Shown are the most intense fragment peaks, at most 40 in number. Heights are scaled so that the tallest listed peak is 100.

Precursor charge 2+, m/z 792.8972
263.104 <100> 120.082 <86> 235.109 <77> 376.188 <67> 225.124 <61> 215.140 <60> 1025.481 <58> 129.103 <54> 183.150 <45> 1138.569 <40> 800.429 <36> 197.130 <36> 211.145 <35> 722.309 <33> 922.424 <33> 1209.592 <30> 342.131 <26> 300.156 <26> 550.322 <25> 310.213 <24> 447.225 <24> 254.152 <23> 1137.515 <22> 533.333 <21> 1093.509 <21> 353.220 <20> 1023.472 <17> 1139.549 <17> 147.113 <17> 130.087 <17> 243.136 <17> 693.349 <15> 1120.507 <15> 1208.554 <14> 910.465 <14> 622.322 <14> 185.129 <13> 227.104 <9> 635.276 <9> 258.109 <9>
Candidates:
1) DFLAIDDFDTATIK: almost certain, 99%
PTMs: none
Molecular formula: C72H109N15O25
Calculated monoisotopic mass: 1583.7719 Da
Precursor mass error: +5.0 ppm
Intensity explained: 58%
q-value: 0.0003
Measured neutral mass: 1583.780 Da
Order taken from the database: D1-F2, D7-D9, T10-I13
Annotation:
  147.11 y1
  533.33 y5
  910.47 y8
  1025.48 y9
  1138.57 y10
  1209.59 y11
  263.10 b2
  376.19 b3
  447.23 b4
  129.10 y1-H2O
  130.09 y1-NH3
  235.11 a2
  185.13 internal-LA
  197.13 internal-TI-H2O
  215.14 internal-TI
  300.16 internal-AID
  120.08 F immonium

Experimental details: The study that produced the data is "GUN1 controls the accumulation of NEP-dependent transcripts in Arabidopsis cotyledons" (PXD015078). Taxon: Arabidopsis thaliana. Recorded for this sample: strain: Col-0; genotype: wild type; material: seedlings (cotyledons); treatment: none (no lincomycin); time: 6 days after sowing; extract: soluble protein fraction. The digest was prepared with trypsin. Data were collected on Q Exactive.